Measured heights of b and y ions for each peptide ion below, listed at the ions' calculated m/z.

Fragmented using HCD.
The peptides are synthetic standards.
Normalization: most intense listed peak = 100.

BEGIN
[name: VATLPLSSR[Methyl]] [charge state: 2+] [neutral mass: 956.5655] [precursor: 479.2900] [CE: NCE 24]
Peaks
171.113 / 13 "b2"
272.160 / 19 "b3"
287.171 / 21 "y5++"
343.713 / 3 "y6++"
363.199 / 1 "y3"
385.245 / 8 "b4"
429.756 / 1 "y8++"
476.283 / 2 "y4"
573.336 / 100 "y5"
686.420 / 8 "y6"
787.467 / 25 "y7"
858.504 / 5 "y8"
END

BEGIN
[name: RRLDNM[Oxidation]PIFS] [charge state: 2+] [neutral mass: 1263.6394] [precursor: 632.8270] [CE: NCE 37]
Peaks
106.050 / 7 "y1"
253.118 / 72 "y2"
313.210 / 19 "b2"
328.185 / 71 "b5++"
401.703 / 53 "b6++"
426.294 / 9 "b3"
450.229 / 40 "b7++"
463.255 / 48 "y4"
506.771 / 40 "b8++"
541.320 / 100 "b4"
580.306 / 16 "b9++"
655.363 / 22 "b5"
802.399 / 9 "b6"
END

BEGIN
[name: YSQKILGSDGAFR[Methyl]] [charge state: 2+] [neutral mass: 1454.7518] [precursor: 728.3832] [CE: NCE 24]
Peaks
189.135 / 4 "y1"
251.103 / 4 "b2"
379.161 / 12 "b3"
464.262 / 26 "y4"
507.256 / 24 "b4"
539.306 / 16 "y10++"
579.289 / 4 "y5"
603.336 / 29 "y11++"
620.340 / 57 "b5"
646.852 / 17 "y12++"
666.321 / 18 "y6"
723.342 / 92 "y7"
733.424 / 56 "b6"
790.446 / 11 "b7"
836.426 / 100 "y8"
877.478 / 3 "b8"
949.510 / 67 "y9"
992.505 / 16 "b9"
1077.605 / 18 "y10"
END

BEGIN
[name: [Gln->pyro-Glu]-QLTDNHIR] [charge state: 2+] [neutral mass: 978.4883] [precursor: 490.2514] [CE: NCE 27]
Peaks
175.119 / 69 "y1"
225.123 / 12 "b2"
270.156 / 51 "y4++"
288.203 / 59 "y2"
326.171 / 21 "b3"
327.670 / 41 "y5++"
378.193 / 100 "y6++"
425.262 / 56 "y3"
441.198 / 9 "b4"
539.305 / 46 "y4"
654.332 / 53 "y5"
692.300 / 57 "b6"
755.379 / 36 "y6"
805.384 / 27 "b7"
END

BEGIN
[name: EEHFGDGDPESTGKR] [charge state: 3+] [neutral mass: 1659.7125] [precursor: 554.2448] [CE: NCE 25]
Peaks
175.119 / 2 "y1"
274.661 / 6 "y5++"
360.235 / 4 "y3"
387.709 / 100 "y7++"
396.151 / 7 "b3"
444.162 / 2 "b8++"
461.283 / 5 "y4"
473.733 / 5 "y9++"
492.688 / 2 "b9++"
531.247 / 2 "y10++"
543.220 / 5 "b4"
548.315 / 22 "y5"
557.210 / 3 "b10++"
559.757 / 14 "y11++"
633.291 / 13 "y12++"
677.358 / 6 "y6"
701.821 / 6 "y13++"
715.268 / 2 "b6"
774.410 / 7 "y7"
887.317 / 26 "b8"
1113.412 / 1 "b10"
END

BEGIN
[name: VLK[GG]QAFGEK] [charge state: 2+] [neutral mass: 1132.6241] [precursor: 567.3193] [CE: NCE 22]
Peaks
147.113 / 14 "y1"
213.160 / 37 "b2"
276.155 / 3 "y2"
333.177 / 23 "y3"
429.745 / 1 "b7++"
455.298 / 41 "b3"
461.243 / 100 "y7++"
480.245 / 18 "y4"
517.785 / 79 "y8++"
551.282 / 24 "y5"
583.356 / 8 "b4"
654.393 / 11 "b5"
679.341 / 61 "y6"
801.462 / 14 "b6"
858.483 / 4 "b7"
921.479 / 95 "y7"
987.526 / 17 "b8"
1034.563 / 8 "y8"
END

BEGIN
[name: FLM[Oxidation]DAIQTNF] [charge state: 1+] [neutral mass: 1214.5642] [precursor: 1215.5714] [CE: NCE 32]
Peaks
261.160 / 10 "b2"
280.129 / 7 "y2"
381.177 / 4 "y3"
408.195 / 20 "b3"
509.235 / 8 "y4"
523.222 / 38 "b4"
594.259 / 100 "b5"
622.320 / 2 "y5"
707.343 / 27 "b6"
835.402 / 6 "b7"
936.450 / 3 "b8"
END

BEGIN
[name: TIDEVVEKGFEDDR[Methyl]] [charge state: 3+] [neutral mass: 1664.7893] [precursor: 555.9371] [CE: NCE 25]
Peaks
189.135 / 2 "y1"
215.139 / 10 "b2"
304.162 / 5 "y2"
330.166 / 2 "b3"
440.712 / 2 "y7++"
459.209 / 1 "b4"
505.233 / 2 "y8++"
548.231 / 1 "y4"
554.767 / 8 "y9++"
604.301 / 8 "y10++"
668.823 / 10 "y11++"
726.336 / 100 "y12++"
752.321 / 6 "y6"
782.878 / 4 "y13++"
880.416 / 2 "y7"
1009.458 / 2 "y8"
1108.527 / 1 "y9"
END

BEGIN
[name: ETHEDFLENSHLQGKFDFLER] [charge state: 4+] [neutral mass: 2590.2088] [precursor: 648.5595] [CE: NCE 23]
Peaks
530.939 / 50 "y13+++"
564.314 / 100 "y4"
626.838 / 50 "y10++"
679.341 / 50 "y5"
695.367 / 50 "y11++"
742.027 / 100 "y18+++"
787.713 / 50 "y19+++"
795.905 / 100 "y13++"
860.426 / 50 "y14++"
END

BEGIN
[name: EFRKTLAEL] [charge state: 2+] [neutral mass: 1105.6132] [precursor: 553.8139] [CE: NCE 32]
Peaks
132.102 / 38 "y1"
261.145 / 15 "y2"
277.118 / 1 "b2"
331.685 / 4 "b5++"
332.182 / 8 "y3"
388.227 / 6 "b6++"
415.758 / 2 "y7++"
423.745 / 23 "b7++"
433.219 / 11 "b3"
488.267 / 73 "b8++"
489.293 / 31 "y8++"
561.314 / 13 "b4"
662.362 / 20 "b5"
674.408 / 5 "y6"
775.446 / 57 "b6"
830.509 / 6 "y7"
846.483 / 100 "b7"
975.526 / 44 "b8"
END